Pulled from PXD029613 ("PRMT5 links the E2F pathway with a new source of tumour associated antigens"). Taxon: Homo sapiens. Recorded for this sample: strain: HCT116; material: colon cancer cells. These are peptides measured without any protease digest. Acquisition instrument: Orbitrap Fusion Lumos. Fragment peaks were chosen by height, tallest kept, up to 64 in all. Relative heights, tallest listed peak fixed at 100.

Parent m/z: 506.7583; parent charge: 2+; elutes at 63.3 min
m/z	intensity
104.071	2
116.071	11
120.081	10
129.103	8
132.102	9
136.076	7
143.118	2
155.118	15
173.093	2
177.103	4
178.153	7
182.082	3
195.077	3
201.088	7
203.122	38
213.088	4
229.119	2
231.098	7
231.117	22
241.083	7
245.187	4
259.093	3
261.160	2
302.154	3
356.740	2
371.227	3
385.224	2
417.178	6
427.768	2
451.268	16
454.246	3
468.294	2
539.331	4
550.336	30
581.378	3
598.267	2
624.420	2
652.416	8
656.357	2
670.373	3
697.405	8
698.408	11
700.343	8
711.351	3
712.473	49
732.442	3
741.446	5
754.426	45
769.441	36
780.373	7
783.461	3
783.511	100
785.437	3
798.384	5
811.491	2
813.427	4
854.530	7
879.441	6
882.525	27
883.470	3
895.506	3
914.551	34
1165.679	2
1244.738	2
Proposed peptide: EEGFVRLY 99%
Mods: none; Chemical formula: C47H69N11O14; Intensity explained: 23%; Backbone bonds with an ion: 6 of 7; Measured neutral mass: 1011.502 Da; Residues whose order the peaks leave open: R6-L7
Marked peaks: 182.082 = y1; 451.268 = y3; 550.336 = y4; 697.405 = y5; 754.426 = y6; 883.470 = y7; 259.093 = b2; 241.083 = b2-18; 700.343 = b6-18; 813.427 = b7-18; 231.098 = a2; 120.081 = immonium F; 136.076 = immonium Y
Likely interfering peptide: VMAPRTLLL [z=2] - 132.102 = y1; 231.117 = b2; 245.187 = y2; 302.154 = b3; 656.357 = b6; 712.473 = y6; 769.441 = b7; 783.511 = y7; 882.525 = b8; 914.551 = y8